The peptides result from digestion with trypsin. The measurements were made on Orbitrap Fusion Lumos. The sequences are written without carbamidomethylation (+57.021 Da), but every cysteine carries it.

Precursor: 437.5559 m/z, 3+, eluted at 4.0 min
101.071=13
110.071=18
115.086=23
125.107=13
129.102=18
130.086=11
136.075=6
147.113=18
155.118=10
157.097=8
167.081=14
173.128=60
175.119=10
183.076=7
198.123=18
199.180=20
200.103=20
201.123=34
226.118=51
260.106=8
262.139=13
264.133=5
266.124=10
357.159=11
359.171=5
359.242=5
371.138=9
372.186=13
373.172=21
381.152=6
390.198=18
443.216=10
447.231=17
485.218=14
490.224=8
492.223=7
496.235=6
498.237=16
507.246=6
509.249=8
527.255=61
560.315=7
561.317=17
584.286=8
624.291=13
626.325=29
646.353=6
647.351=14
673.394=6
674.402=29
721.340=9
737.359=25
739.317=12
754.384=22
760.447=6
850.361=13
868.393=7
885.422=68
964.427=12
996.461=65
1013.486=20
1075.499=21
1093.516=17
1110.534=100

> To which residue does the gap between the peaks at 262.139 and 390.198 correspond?
Subtraction gives 128.059, which matches the residue mass of glutamine (Q) (128.059).

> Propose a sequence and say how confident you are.
LSPQMQVHQDK (firm)

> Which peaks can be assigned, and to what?
147.113 [y1], 262.139 [y2], 390.198 [y3], 527.255 [y4], 264.133 [y4++], 626.325 [y5], 754.384 [y6], 885.422 [y7], 443.216 [y7++], 1013.486 [y8], 507.246 [y8++], 1110.534 [y9], 201.123 [b2], 129.102 [y1-H2O], 130.086 [y1-NH3], 372.186 [y3-H2O], 373.172 [y3-NH3], 509.249 [y4-H2O], 737.359 [y6-NH3], 868.393 [y7-NH3], 996.461 [y8-NH3], 498.237 [y8-H2O++], 1093.516 [y9-NH3], 173.128 [a2], 198.123 [internal PQ-CO], 226.118 [internal PQ], 260.106 [internal QM], 266.124 [internal HQ], 357.159 [internal PQM], 381.152 [internal HQD], 485.218 [internal PQMQ], 496.235 [internal MQVH], 584.286 [internal PQMQV], 721.340 [internal PQMQVH], 101.071 [imm Q], 110.071 [imm H]

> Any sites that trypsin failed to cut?
No.